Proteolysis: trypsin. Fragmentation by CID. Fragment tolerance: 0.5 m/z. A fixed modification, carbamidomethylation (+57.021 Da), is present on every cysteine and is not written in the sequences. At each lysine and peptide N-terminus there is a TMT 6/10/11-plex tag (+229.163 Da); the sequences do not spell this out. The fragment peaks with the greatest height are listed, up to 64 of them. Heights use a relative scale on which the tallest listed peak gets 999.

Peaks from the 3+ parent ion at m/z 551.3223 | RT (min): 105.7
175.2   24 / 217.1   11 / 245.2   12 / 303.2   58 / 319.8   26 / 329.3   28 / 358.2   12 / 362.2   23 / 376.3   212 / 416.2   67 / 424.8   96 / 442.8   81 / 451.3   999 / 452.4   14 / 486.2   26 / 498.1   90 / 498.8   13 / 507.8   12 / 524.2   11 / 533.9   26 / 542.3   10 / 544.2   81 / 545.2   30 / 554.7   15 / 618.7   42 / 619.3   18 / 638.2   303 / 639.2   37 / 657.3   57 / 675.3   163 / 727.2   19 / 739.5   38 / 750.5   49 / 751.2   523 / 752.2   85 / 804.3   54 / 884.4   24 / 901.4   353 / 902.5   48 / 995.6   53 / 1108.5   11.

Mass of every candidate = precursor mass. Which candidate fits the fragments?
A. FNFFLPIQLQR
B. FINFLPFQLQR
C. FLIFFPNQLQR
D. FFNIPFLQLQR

FFNIPFLQLQR (D). Matched b and y ions by option: 10 for A, 9 for B, 10 for C and 15 for D.

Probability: 99%
Peak identities:
175.2: y1+
303.2: y2+
329.3: y5++
376.3: b4++
416.2: y3+
424.8: b5++
442.8: y7-NH3++
451.3: y7++
498.1: b6++
524.2: b2+
544.2: y4+
545.2: y4+ isotope
618.7: b8++
638.2: b3+ or y10++
657.3: y5+
675.3: b9++
739.5: b10++
751.2: b4+
752.2: b4+ isotope
804.3: y6+
884.4: y7-NH3+
901.4: y7+
902.5: y7+ isotope
995.6: b6+
1108.5: b7+